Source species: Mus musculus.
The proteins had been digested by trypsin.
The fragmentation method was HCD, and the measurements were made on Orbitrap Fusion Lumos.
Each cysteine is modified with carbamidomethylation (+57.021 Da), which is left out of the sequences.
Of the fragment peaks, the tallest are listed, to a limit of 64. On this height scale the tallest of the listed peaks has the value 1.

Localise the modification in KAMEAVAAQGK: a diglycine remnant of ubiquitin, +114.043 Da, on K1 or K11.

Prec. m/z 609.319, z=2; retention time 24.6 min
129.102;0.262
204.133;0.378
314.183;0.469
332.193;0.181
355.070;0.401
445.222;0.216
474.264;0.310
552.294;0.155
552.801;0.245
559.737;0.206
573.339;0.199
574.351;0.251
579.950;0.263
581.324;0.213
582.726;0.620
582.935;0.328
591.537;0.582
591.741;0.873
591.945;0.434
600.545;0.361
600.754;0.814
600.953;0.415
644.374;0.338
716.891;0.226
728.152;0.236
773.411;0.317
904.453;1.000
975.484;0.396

Localized to K1: K[GG]AMEAVAAQGK. Agreement with b(2) at 314.183, y(9) at 904.453 and y(10) at 975.484 is found for K1 but not for K11.

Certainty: 0.99
Fragment ions: 129.102 is y(1)-H2O, 204.133 is y(2), 314.183 is b(2), 332.193 is y(3), 445.222 is b(3), 474.264 is y(5), 573.339 is y(6), 644.374 is y(7), 773.411 is y(8), 904.453 is y(9), 975.484 is y(10)